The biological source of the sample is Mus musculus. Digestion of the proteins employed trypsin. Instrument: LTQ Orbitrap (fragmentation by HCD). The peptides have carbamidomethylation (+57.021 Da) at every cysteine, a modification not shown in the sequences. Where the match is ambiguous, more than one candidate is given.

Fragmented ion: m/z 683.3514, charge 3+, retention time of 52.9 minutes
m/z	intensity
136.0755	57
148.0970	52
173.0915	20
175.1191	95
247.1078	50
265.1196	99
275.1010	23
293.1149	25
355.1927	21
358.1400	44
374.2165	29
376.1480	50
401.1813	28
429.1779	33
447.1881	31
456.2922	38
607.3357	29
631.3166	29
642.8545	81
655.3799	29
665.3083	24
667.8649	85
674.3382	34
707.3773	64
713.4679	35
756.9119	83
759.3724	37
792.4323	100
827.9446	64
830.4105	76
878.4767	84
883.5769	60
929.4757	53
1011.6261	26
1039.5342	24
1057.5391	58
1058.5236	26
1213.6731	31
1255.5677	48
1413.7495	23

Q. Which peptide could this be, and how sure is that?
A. EYTAAVEAK[Dimethyl]QVAQQEAQR
Confidence in the match: high
Could also be: none found

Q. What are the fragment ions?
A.
175.12,y1
374.22,y3
631.32,y5
759.37,y6
830.41,y7
929.48,y8
1057.54,y9
1213.67,y10
607.34,y10++
642.85,y11++
1413.75,y12
707.38,y12++
756.91,y13++
792.43,y14++
827.94,y15++
878.48,y16++
293.11,b2
1039.53,y9-H2O
275.10,b2-H2O
376.15,b3-H2O
447.19,b4-H2O
265.12,a2
173.09,internal TA
136.08,imm. Y

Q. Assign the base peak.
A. That peak, m/z 792.4323, is y14++: the last 14 residues (AVEAKQVAQQEAQR), charge 2+.

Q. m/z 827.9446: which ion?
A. The ion y15++ accounts for m/z 827.9446: the last 15 residues (AAVEAKQVAQQEAQR), charge 2+.

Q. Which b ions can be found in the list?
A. b2.

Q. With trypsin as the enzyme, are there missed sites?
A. Count: 0.